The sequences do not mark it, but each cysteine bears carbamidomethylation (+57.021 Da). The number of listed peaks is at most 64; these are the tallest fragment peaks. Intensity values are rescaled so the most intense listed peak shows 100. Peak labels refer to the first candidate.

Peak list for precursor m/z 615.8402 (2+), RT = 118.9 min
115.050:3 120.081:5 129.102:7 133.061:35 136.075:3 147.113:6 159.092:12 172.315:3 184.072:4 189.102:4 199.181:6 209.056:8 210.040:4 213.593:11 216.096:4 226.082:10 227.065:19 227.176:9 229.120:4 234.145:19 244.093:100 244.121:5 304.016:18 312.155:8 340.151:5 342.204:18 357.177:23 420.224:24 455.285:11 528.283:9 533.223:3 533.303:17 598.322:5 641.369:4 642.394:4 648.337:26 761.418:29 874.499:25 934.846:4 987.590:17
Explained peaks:
- y1+, 147.113
- y2+, 234.145
- y3+, 420.224
- y4+, 533.303
- y5+, 648.337
- y6+, 761.418
- y7+, 874.499
- y8+, 987.590
- b2+, 244.093
- b3+, 357.177
- y1-H2O+, 129.102
- b2-H2O+, 226.082
- b2-NH3+, 227.065
- b3-NH3+, 340.151
- a2+, 216.096
- LL-CO internal, 199.181
- LL internal, 227.176
- ID internal, 229.120
- LID internal, 342.204
- LLID internal, 455.285
- IDLW internal, 528.283
- immonium W, 159.092
Putative IDs:
1) DQLLIDLWSK (prob. 0.99)
Modified residues: none
Molecular formula: C57H91N13O17
Calculated mass: 1229.6656 Da
Matched intensity: 75%

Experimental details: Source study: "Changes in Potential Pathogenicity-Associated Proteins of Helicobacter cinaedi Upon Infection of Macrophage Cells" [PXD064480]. The sample was taken from Helicobacter cinaedi CCUG 18818 = ATCC BAA-847. The digesting enzyme was trypsin. Data acquired on Q Exactive HF.